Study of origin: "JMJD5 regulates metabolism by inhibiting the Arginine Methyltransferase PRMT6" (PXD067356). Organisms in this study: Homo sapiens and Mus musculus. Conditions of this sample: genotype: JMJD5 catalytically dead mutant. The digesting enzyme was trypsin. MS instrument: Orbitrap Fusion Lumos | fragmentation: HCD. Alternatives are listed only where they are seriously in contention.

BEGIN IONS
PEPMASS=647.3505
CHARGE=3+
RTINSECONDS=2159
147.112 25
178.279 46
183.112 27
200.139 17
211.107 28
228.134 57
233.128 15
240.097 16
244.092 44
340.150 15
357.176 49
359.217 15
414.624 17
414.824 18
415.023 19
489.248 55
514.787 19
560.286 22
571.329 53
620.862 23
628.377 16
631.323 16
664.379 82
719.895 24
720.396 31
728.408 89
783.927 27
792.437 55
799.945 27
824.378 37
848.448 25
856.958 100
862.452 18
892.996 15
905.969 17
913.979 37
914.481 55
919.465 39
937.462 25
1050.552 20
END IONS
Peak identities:
- y1, 147.112
- a2, 200.139
- b2-17, 211.107
- b2, 228.134
- internal NE, 244.092
- b3-17, 340.150
- b3, 357.176
- y4, 489.248
- y9^2, 514.787
- y5, 560.286
- y10^2, 571.329
- y11^2, 620.862
- y6, 631.323
- y12^2, 664.379
- y13-17^2, 719.895
- y13-17^2 iso1, 720.396
- y13^2, 728.408
- y14-17^2, 783.927
- y14^2, 792.437
- y15-17^2, 848.448
- y15^2, 856.958
- y16^2, 913.979
- y16^2 iso1, 914.481
Sequence: LNEQQSVLQRIAAPNMK, near certain
Modified residues: none
Mass error: -0.6 ppm
Matched intensity: 71%
Bonds covered: 12 of 16
Measured neutral mass: 1939.030 Da
Order taken from the database: Q9-I11, P14-M16